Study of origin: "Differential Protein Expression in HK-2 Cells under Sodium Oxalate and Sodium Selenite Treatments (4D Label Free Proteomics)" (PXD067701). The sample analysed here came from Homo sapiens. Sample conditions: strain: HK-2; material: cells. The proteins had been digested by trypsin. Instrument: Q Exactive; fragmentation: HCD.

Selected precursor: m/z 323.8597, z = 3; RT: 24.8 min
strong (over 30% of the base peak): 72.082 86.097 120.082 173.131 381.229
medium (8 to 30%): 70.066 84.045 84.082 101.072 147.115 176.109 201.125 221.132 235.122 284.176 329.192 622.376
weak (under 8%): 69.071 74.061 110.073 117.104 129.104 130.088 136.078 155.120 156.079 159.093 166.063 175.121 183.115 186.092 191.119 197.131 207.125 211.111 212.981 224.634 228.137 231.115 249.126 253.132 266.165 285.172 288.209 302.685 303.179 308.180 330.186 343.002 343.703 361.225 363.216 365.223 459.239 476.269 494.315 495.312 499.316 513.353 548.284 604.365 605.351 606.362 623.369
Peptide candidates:
#1 FTVQIPHK (99%)
Modified residues: none
Molecular formula: C46H72N12O11
Calculated monoisotopic mass: 968.5444 Da
Mass error: +13.3 ppm
Explained intensity: 84%
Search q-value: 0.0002
From protein: Guanine nucleotide-exchange factor SEC12 (PREB, Q9HCU5)
Protein positions: 265-272
Observed mass: 968.557 Da
Cleavage: one end was not made by the enzyme
Order not fixed by the main ion series: F1-T2
Fragment ions: [(70.066, "imm(P)"), (72.082, "imm(V)"), (74.061, "y1²⁺"), (84.045, "imm(Q-NH3)"), (84.082, "imm(K-NH3)"), (86.097, "imm(L/I)"), (101.072, "imm(Q)"), (110.073, "imm(H)"), (120.082, "imm(F)"), (129.104, "y1-H2O"), (130.088, "y1-NH3"), (147.115, "y1"), (173.131, "TV-CO internal"), (183.115, "TV-H2O internal"), (191.119, "y3²⁺"), (201.125, "TV internal"), (207.125, "PH-CO internal"), (221.132, "a2"), (228.137, "VQ internal"), (231.115, "b2-H2O"), (235.122, "PH internal"), (249.126, "b2"), (266.165, "y2-H2O"), (284.176, "y2"), (303.179, "y5-NH3²⁺"), (330.186, "b3-H2O"), (361.225, "y6²⁺"), (363.216, "y3-H2O"), (381.229, "y3"), (476.269, "QIPH internal"), (494.315, "y4"), (605.351, "y5-NH3"), (622.376, "y5")]